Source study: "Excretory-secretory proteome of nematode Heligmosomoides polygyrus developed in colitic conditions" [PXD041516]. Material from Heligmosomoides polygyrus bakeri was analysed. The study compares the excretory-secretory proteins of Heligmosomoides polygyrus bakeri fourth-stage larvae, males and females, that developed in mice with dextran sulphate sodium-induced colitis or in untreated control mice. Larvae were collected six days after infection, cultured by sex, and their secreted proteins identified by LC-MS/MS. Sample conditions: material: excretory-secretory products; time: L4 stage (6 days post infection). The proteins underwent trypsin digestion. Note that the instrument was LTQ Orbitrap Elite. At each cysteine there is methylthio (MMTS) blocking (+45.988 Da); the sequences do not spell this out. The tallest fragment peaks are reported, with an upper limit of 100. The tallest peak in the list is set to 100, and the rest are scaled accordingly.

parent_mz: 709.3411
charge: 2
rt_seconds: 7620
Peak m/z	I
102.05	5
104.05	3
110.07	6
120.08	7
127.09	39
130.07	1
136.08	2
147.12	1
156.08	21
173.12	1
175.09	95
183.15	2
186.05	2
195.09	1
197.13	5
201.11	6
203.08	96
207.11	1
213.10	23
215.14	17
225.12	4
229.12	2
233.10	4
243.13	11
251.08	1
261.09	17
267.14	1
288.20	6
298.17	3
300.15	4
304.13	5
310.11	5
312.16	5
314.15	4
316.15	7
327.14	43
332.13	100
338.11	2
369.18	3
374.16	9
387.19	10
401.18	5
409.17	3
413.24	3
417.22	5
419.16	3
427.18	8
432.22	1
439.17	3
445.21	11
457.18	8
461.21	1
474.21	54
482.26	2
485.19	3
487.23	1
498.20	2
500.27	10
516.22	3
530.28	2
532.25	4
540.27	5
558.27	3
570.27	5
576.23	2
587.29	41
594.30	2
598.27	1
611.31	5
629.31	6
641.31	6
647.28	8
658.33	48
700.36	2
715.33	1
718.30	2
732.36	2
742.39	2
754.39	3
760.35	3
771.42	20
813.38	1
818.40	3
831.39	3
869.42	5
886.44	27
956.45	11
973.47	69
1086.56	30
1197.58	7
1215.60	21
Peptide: AMELSDLALFNGH (firm, 99%)
Modifications: none | Elemental formula: C62H96N16O20S | Calculated monoisotopic mass: 1416.6708 Da | Intensity explained: 81% | Bond coverage: 11 of 12 | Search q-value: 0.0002 | From protein: Apyrase-3 (apy-3, G4WZX9) | Species: Heligmosomoides polygyrus
Fragment matches: 102.05 is E immonium; 104.05 is M immonium; 110.07 is H immonium; 120.08 is F immonium; 156.08 is y1; 175.09 is a2; 195.09 is y2-H2O; 203.08 is b2; 213.10 is y2; 215.14 is int. EL-CO; 225.12 is int. EL-H2O; 243.13 is int. EL; 300.15 is int. DLA; 304.13 is a3; 310.11 is y3-NH3; 316.15 is int. LSD; 327.14 is y3; 332.13 is b3; 387.19 is int. SDLA; 413.24 is int. DLAL; 417.22 is a4; 432.22 is int. LFNG; 445.21 is b4; 457.18 is y4-NH3; 461.21 is int. MELS; 474.21 is y4; 532.25 is b5; 570.27 is y5-NH3; 587.29 is y5; 641.31 is y6-NH3; 658.33 is y6; 732.36 is a7; 754.39 is y7-NH3; 760.35 is b7; 771.42 is y7; 813.38 is b8-H2O; 831.39 is b8; 869.42 is y8-NH3; 886.44 is y8; 956.45 is y9-NH3; 973.47 is y9; 1086.56 is y10; 1197.58 is y11-H2O; 1215.60 is y11